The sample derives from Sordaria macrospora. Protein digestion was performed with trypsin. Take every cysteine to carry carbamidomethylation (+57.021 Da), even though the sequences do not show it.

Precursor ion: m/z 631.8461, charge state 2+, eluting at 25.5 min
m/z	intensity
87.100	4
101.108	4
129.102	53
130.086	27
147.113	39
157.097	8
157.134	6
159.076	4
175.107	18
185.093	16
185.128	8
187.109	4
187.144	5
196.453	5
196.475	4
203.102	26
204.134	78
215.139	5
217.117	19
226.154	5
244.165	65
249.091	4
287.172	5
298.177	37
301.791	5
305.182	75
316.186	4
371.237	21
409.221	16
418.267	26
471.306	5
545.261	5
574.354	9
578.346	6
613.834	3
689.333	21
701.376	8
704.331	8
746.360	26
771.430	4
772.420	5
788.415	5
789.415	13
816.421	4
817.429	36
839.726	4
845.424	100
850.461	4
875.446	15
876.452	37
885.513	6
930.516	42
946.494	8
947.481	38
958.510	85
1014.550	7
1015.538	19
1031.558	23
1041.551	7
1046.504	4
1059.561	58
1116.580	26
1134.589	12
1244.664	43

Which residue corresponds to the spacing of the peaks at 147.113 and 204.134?
The residue matching the gap of 57.021 is glycine (G), residue mass 57.021.

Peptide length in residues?
The peptide is 12 residues long.

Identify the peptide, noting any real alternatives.
AANRFEGVLTGK
Chance of being right: 0.99
Next best: nothing close

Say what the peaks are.
imm(K) (101.108); y1-H2O (129.102); y1-NH3 (130.086); y1 (147.113); internal-GV (157.097); internal-TG (159.076); y2-NH3 (187.109); internal-LT-CO (187.144); y2 (204.134); internal-LT (215.139); y3-H2O (287.172); y3 (305.182); y4 (418.267); y6 (574.354); b6 (689.333); b7 (746.360); a8 (817.429); b8 (845.424); y8 (850.461); a9 (930.516); b9 (958.510); a10 (1031.558); b10-H2O (1041.551); b10 (1059.561); b11 (1116.580)

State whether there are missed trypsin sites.
It contains 1, located after R4.

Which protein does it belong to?
Glutamate dehydrogenase (SMACR_07546, A0A8S9A0U9), residues 172 to 183.